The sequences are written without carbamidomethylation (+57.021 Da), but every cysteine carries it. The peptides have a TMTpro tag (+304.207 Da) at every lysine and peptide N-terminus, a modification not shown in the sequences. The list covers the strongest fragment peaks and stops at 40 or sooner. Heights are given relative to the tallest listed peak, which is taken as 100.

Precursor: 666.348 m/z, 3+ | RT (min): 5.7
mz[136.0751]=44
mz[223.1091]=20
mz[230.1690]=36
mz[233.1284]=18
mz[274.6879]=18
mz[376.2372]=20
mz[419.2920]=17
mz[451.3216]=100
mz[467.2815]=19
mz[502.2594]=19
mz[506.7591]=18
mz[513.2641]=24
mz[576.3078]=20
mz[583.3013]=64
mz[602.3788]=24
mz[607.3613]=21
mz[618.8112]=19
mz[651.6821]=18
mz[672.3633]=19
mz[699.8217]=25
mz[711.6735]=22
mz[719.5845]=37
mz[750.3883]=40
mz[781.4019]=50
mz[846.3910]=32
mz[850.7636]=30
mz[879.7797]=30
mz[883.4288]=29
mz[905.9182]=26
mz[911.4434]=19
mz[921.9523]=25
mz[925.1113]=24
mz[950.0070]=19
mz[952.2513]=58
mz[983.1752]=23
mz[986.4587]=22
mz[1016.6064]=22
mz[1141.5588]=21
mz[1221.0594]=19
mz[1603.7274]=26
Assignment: RDMGFTEEEFK (very likely, 90%)
Modified residues: only the fixed ones; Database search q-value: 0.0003; From protein: Adenosine deaminase (ADA, P00813); Residues: 313-323; Species: Homo sapiens; Precursor neutral mass: 1996.022 Da
What each peak is: 451.3216 -> y1 | 506.7591 -> b6 2+ | 1141.5588 -> b7

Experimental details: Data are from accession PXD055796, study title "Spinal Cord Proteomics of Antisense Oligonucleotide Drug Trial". Taxonomy: Homo sapiens. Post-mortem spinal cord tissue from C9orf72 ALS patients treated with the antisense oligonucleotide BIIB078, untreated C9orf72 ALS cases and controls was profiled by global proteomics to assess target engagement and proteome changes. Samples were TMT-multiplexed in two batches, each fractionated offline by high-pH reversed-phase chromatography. The sample: run type: fraction series; material: spinal cord tissue; extract: high-pH reversed-phase peptide fraction; fraction: 62. Proteins were cut into peptides with trypsin. Spectra from Orbitrap Astral, fragmentation method HCD.